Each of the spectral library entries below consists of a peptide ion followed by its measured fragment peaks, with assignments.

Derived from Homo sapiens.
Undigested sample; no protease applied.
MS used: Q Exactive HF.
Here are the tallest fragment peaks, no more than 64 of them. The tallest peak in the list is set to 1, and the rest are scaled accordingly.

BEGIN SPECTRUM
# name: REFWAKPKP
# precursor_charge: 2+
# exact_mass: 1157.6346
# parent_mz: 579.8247
         m/z       height          ion
======================================
     116.071         0.01           y1
     129.103         0.11
     178.151         0.01
     226.156         0.16       y2-H2O
     341.220         0.03           y3
     645.359         0.03
     690.338         0.04           b5
     707.365         0.03
     801.408         0.03       b6-NH3
     818.434         0.36           b6
     831.460         0.01
     915.487         0.08           b7
     918.492         0.08
    1026.555         0.02       b8-NH3
    1031.576         0.03
    1043.582         0.57           b8
    1061.592         0.11
    1157.562         0.06
    1158.645         1.00    precursor
END SPECTRUM
Est. probability: 0.99